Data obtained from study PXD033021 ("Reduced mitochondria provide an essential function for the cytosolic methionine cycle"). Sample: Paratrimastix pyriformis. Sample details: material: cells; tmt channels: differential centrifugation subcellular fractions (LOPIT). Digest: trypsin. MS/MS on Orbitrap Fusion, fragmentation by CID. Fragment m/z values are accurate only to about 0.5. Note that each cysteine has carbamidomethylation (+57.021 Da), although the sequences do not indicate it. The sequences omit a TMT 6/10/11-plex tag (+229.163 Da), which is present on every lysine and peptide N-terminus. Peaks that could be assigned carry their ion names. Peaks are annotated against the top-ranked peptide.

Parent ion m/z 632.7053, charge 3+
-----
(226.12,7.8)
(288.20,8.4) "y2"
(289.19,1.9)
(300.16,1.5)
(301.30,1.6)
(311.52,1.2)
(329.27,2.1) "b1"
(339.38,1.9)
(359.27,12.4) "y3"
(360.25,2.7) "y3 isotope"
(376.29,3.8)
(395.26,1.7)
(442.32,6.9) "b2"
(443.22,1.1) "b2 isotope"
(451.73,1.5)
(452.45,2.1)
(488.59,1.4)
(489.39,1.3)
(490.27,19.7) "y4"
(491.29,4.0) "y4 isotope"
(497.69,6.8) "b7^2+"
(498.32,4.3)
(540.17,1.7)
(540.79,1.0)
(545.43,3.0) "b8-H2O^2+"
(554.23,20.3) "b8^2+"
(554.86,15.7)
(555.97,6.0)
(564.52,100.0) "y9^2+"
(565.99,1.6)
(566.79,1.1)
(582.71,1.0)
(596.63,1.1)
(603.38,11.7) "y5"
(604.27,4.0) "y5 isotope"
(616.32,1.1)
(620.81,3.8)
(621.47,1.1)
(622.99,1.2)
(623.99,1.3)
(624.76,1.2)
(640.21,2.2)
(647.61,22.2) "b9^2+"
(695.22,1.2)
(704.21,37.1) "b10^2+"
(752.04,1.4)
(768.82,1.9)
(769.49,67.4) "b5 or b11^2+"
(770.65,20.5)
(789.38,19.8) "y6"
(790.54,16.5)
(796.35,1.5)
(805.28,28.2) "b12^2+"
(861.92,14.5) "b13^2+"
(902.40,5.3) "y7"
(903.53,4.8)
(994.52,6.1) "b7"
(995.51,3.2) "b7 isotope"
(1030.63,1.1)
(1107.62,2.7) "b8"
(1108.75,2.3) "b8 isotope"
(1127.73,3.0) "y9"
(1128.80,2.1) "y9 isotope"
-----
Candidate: VIPTEPQIWLMAIR
Estimated confidence: almost certain
Other contenders: none in contention
Cleavages seen: 10 of 13 | Source protein: Pre-mRNA-processing factor 6 (PAPYR_10087, A0ABQ8U9I2) | Residues: 88-101 | Observed mass: 1895.094 Da | Stretches of unproven order: P3-E5, P6-Q7